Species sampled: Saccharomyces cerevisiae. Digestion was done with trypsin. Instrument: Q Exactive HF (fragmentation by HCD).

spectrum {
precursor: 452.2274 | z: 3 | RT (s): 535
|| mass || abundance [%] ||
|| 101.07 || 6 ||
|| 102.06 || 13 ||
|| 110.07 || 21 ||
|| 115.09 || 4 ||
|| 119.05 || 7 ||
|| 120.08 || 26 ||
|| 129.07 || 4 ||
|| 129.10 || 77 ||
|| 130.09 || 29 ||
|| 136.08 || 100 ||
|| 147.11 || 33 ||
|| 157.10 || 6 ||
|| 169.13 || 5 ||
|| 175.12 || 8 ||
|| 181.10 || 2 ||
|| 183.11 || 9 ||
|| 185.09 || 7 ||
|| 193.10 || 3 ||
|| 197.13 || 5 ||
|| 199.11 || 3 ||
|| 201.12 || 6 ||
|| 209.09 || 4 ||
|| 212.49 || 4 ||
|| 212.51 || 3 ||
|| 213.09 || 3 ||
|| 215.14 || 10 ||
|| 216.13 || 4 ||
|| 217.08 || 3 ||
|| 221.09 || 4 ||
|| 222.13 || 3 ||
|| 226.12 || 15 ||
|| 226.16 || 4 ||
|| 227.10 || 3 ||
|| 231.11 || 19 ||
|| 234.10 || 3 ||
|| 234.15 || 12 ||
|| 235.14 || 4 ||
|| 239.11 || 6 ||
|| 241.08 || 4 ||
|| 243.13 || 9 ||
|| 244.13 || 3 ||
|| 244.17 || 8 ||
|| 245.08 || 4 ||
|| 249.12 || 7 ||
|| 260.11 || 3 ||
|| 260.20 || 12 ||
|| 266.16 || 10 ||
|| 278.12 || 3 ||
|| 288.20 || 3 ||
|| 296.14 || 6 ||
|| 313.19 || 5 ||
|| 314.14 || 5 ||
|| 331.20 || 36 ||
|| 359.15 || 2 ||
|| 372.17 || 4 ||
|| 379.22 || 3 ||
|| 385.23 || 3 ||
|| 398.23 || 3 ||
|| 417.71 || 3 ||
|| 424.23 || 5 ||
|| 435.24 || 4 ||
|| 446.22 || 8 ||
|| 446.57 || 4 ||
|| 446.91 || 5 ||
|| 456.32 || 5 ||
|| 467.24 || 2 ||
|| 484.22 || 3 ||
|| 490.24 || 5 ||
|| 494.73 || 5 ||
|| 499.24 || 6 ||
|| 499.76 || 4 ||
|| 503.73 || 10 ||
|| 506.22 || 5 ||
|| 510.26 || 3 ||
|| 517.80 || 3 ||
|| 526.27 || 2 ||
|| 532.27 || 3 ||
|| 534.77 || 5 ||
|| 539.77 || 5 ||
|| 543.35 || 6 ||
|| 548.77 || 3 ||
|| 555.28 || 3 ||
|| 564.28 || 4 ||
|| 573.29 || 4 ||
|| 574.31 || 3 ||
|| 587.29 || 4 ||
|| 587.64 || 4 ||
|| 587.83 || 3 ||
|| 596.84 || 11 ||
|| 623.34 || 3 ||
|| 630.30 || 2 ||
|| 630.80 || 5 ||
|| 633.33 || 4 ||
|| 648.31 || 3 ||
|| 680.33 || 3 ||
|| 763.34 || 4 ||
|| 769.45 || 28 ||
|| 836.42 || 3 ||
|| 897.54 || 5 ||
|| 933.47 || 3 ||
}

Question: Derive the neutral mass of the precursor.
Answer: The calculation (m/z − 1.00728) × 3 returns 1353.660 Da.

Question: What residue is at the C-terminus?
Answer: K, that is, lysine.

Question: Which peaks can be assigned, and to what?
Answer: 147.11: y1+ | 234.15: y2+ | 331.20: y3+ | 446.22: y4+ | 574.31: y5+ | 836.42: y7+ | 129.10: y1-H2O+ | 130.09: y1-NH3+ | 216.13: y2-H2O+ | 313.19: y3-H2O+ | 157.10: y3-H2O++ | 648.31: b5-H2O+ | 763.34: b6-H2O+ | 503.73: b8-H2O++ | 102.06: a1+ | 249.12: a2+ | 506.22: int. FDKD | 120.08: F immonium

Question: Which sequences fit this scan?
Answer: {"EFNKFDKDPSK": 0.99}
Likely also present: YGTHKPESPVLK, charge 3, m/z 452.58; its peaks: 221.09: b2+ | 260.20: y2+ | 456.32: y4+ | 543.35: y5+ | 769.45: y7+ | 897.54: y8+